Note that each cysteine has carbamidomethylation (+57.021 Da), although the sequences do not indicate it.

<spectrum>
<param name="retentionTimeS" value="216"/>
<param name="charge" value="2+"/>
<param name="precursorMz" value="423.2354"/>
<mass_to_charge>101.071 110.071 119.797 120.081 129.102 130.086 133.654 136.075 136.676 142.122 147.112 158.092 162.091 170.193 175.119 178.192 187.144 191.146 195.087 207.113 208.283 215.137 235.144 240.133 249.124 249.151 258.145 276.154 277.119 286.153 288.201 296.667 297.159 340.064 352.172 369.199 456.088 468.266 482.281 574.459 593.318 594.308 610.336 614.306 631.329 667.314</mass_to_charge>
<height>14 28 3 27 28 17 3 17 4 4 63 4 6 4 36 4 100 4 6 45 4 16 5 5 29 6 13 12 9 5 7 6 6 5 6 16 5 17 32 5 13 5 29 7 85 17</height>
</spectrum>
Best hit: TIYVGHR
Match confidence: 0.90
Competing matches: none
Calculated monoisotopic mass: 844.4555 Da | Mass error: +0.8 ppm | Bonds covered: 4 of 6 | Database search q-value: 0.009 | Order taken from the database: T1-I2, G5-H6
Annotated peaks:
110.07 → immonium H
136.08 → immonium Y
158.09 → y1-NH3+
175.12 → y1+
187.14 → a2+
195.09 → int GH
215.14 → b2+
352.17 → y3-NH3+
369.20 → y3+
468.27 → y4+
614.31 → y5-NH3+
631.33 → y5+

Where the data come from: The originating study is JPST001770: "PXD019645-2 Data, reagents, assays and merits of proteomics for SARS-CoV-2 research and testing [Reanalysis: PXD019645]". Digestion protease: trypsin. MS used: Orbitrap Fusion Lumos.